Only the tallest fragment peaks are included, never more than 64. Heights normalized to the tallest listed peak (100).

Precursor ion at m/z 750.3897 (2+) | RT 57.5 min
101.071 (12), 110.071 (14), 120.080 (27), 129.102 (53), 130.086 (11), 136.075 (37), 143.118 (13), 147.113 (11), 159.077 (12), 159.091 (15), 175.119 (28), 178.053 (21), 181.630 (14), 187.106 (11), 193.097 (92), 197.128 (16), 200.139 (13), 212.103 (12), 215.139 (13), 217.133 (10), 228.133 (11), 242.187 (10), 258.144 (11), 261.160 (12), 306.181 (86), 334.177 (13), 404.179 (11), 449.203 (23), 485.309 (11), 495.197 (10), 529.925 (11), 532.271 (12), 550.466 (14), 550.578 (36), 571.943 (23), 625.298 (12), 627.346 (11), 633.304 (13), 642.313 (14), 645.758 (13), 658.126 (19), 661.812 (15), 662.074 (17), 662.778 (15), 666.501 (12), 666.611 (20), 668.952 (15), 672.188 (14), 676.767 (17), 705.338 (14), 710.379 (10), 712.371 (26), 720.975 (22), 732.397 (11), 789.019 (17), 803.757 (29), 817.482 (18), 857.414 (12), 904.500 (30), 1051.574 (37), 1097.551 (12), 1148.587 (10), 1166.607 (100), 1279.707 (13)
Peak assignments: 175.119: y1, 817.482: y7, 904.500: y8, 1051.574: y9, 1166.607: y10, 1279.707: y11, 334.177: b2, 449.203: b3, 1097.551: b9, 1148.587: y10-H2O, 193.097: a1, 306.181: a2, 197.128: int(IT-H2O), 215.139: int(IT), 120.080: immonium F, 136.075: immonium Y
Best match: [Carbamidomethyl]-YLDFSSIITEVR (70%)
Observed mass: 1498.765 Da

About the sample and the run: The sample was taken from Mus musculus. Experimental condition: material: keratinocytes; genotype: Cre-inducible TurboID-MAP3K1 transgenic. Protease for the digest: trypsin. Instrument used: Orbitrap Eclipse. Fragmentation used: HCD.